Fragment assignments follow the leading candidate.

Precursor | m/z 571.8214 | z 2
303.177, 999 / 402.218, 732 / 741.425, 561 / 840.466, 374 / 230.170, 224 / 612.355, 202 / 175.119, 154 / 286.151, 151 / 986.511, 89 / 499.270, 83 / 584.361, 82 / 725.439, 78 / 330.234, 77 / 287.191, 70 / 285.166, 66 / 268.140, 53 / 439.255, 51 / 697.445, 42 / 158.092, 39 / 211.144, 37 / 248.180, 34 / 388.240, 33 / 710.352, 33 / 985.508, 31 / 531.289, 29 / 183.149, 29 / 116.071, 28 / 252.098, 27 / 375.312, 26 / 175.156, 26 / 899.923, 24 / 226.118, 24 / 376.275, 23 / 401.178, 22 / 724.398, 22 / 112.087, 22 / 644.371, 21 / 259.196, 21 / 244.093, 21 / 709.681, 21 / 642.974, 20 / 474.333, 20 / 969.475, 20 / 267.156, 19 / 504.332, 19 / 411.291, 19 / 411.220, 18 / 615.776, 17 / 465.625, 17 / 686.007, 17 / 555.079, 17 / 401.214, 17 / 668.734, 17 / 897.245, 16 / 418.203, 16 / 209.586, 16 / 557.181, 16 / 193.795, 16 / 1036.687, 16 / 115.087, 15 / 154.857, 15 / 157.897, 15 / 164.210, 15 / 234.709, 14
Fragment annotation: 175.119 y1, 303.177 y2, 418.203 y3, 531.289 y4, 644.371 y5, 741.425 y6, 287.191 b1, 402.218 b2, 499.270 b3, 612.355 b4, 725.439 b5, 840.466 b6, 158.092 y1-NH3, 285.166 y2-H2O, 286.151 y2-NH3, 401.178 y3-NH3, 724.398 y6-NH3, 259.196 a1, 584.361 a4, 697.445 a5, 183.149 internal-PL-CO, 211.144 internal-PL, 244.093 internal-DQ, 439.255 internal-DPLL, 112.087 R-NH3 immonium, 230.170 tag ion
Top hit: [TMT6plex]-GDPLLDQR (very strong)
PTMs: a TMT 6/10/11-plex tag on the N-terminus | Molecular formula: C46[13C]4H84N13[15N]O16 | Monoisotopic mass: 1141.6294 Da | Mass error: -1.0 ppm | Observed mass: 1141.628 Da | Residues the ladder does not order: none

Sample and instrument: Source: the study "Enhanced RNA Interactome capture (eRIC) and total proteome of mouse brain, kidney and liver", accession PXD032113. Sample from Mus musculus. The proteins had been digested by trypsin. Analysis was carried out on Orbitrap Fusion Lumos.